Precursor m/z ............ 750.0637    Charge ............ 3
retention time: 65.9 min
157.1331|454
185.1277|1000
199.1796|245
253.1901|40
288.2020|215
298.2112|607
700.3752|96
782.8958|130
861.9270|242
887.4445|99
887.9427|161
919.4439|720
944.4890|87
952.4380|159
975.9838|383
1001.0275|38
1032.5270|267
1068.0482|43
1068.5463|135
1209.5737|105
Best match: IALIN(+0.98)SALEIEKTEM(+15.99)SAEIR
Match confidence: highly likely
Close rivals: none close
Modifications: deamidation on N5 and oxidation on M15
Calculated mass: 2247.1668 Da
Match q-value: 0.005
Precursor neutral mass: 2247.169 Da
Order not shown by the fragments: S6-A7, L8-I10, E11-K12, T13-E18, I19-R20
Labelled peaks: [(288.2020, "y2"), (952.4380, "y8"), (1209.5737, "y10"), (782.8958, "y13++"), (861.9270, "y15++"), (919.4439, "y16++"), (975.9838, "y17++"), (1032.5270, "y18++"), (1068.0482, "y19++"), (185.1277, "b2"), (298.2112, "b3"), (887.4445, "y16-CH4SO++"), (157.1331, "a2"), (887.9427, "y16-CH4SO++ isotope")]

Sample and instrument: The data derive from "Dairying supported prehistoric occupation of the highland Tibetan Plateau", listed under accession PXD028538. Protease used: trypsin. Data were collected on Q Exactive.